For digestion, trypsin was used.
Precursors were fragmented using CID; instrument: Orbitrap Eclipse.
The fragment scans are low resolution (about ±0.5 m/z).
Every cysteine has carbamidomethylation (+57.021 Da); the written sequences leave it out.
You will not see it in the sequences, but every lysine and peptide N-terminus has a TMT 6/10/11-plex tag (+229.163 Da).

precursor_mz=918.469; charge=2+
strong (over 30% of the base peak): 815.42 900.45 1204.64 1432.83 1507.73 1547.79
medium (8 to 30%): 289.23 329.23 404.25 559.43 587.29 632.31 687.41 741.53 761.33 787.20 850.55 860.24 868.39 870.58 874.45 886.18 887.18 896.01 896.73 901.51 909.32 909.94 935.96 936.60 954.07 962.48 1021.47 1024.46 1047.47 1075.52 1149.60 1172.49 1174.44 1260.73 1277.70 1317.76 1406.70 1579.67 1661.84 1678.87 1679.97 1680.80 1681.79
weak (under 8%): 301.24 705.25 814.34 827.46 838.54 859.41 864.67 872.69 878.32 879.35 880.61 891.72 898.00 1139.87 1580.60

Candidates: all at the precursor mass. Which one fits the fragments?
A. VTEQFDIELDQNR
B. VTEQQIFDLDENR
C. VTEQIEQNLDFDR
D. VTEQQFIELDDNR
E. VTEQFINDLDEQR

D, namely VTEQQFIELDDNR. Matched ions (b and y): 11 for A, 14 for B, 8 for C, 21 for D and 8 for E.

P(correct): 0.99
Peaks accounted for: 289.23 y2, 301.24 a1, 329.23 b1, 404.25 y3, 559.43 b3, 632.31 y5, 687.41 b4, 761.33 y6, 815.42 b5, 874.45 y7, 909.32 precursor-H2O++, 962.48 b6, 1021.47 y8, 1075.52 b7, 1149.60 y9, 1204.64 b8, 1277.70 y10, 1317.76 b9, 1406.70 y11, 1432.83 b10, 1507.73 y12, 1547.79 b11, 1661.84 b12